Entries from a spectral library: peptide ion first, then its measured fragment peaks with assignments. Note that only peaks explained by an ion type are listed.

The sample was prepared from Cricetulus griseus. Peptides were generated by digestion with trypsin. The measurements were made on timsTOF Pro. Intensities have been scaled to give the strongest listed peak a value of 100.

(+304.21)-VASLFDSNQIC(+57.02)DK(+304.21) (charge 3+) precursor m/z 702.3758
120.082 100 F immonium
355.176 3 y3-NH3^2
404.281 12 b1
451.319 12 y1
475.322 9 b2
544.338 16 b3-H2O
562.350 36 b3
566.349 19 y2
657.429 8 b4-H2O
675.432 51 b4
709.349 8 y3-NH3
726.372 40 y3
794.506 2 a5
822.499 14 b5
839.457 4 y4
937.529 14 b6
1138.601 4 b8
1266.651 6 b9
Est. probability: 0.99

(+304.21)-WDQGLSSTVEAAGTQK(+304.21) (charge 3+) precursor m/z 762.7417
300.156 2 internal VEA
360.222 4 y4-H2O^2
451.320 37 y1
491.298 11 b1
562.348 9 y2-NH3
579.377 24 y2
606.317 18 b2
662.412 3 y3-H2O
680.424 18 y3
719.438 14 y4-H2O
734.376 25 b3
737.443 72 y4
773.392 2 b4-H2O
774.376 5 b4-NH3
790.471 16 y5-H2O
791.396 100 b4
808.484 38 y5
861.500 3 y6-H2O
876.487 10 a5
879.519 16 y6
886.465 2 b5-H2O
904.484 68 b5
963.524 8 a6
973.517 19 b6-H2O
990.538 4 y7-H2O
991.520 54 b6
1008.560 16 y7
1060.536 12 b7-H2O
1078.542 8 b7
1107.627 2 y8
1151.594 3 a8
1161.587 48 b8-H2O
1179.594 10 b8
1260.666 9 b9-H2O
Est. probability: 0.99

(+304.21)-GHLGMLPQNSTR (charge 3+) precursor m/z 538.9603
110.072 100 H immonium
111.074 6 H immonium 13C
250.154 5 b2^2
259.135 2 y2-NH3
276.164 2 y2
340.158 2 internal PQN
362.235 23 b1
460.211 4 y4-NH3
471.300 17 a2
477.242 5 y4
499.293 36 b2
528.240 2 internal PQNST
584.381 4 a3
588.277 7 y5-NH3
605.296 8 y5
612.378 3 b3
669.401 11 b4
685.329 10 y6-NH3
702.349 40 y6
772.442 3 a5
800.456 3 b5
815.435 5 y7
946.476 1 y8
1003.492 3 y9
Est. probability: 0.99